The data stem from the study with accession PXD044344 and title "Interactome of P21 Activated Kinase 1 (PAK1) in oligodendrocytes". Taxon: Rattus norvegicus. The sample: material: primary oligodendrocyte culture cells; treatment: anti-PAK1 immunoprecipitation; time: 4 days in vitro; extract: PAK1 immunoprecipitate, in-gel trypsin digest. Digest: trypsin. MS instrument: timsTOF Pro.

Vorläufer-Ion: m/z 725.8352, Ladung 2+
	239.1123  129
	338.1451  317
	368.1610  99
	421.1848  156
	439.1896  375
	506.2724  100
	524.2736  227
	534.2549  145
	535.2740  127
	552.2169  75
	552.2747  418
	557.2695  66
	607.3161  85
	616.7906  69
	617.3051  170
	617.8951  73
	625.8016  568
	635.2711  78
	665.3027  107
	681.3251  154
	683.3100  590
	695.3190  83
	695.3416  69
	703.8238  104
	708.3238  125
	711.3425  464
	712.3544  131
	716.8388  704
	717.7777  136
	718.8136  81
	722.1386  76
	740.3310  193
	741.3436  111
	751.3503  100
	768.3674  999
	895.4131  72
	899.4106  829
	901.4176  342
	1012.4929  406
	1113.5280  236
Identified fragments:
557.27 → y5
711.34 → y7
768.37 → y8
899.41 → y9
1012.49 → y10
1113.53 → y11
625.80 → y12++
338.15 → b3
439.19 → b4
552.27 → b5
683.31 → b6
740.33 → b7
751.35 → y8-NH3
616.79 → y12-H2O++
681.33 → y13-H2O++
421.18 → b4-H2O
534.25 → b5-H2O
665.30 → b6-H2O
716.84 → precursor-H2O++
239.11 → HT internal
Match: AEHTLMGPGGSTHR 99%
Molecular formula: C59H95N21O20S; Calculated monoisotopic mass: 1449.6783 Da; Share of listed intensity explained: 75%; Bond coverage: 7 of 13; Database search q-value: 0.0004; Protein: ARF GTPase-activating protein GIT1 (Git1, Q9Z272); Species: Rattus norvegicus; Observed mass: 1449.656 Da